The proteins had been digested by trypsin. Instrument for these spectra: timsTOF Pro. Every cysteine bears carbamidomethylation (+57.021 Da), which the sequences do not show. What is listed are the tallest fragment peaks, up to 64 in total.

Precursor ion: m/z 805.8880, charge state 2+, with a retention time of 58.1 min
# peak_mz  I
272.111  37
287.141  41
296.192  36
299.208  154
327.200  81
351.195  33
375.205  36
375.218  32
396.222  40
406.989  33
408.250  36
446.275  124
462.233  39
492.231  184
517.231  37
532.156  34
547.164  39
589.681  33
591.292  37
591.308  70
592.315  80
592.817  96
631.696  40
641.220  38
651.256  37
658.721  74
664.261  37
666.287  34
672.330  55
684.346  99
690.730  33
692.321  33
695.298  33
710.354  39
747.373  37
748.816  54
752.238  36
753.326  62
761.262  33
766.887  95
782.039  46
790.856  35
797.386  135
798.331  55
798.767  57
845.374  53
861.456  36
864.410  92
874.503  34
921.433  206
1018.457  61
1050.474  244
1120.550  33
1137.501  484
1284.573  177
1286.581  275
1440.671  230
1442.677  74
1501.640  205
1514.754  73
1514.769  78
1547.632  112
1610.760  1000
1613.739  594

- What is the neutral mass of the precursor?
  First m/z − 1.00728, then × 2: 1609.761 Da.

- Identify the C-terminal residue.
  Lysine, K.

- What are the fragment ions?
  492.231	y4
591.292	y5
864.410	y7
921.433	y8
1050.474	y9
1137.501	y10
1284.573	y11
692.321	y12++
1440.671	y13
327.200	b4
747.373	b8
517.231	y9-NH3++
672.330	b7-H2O
299.208	a4
797.386	p-NH3++
1610.760	p

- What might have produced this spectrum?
  AVGVFSEGICVSEEK
P(correct): 99%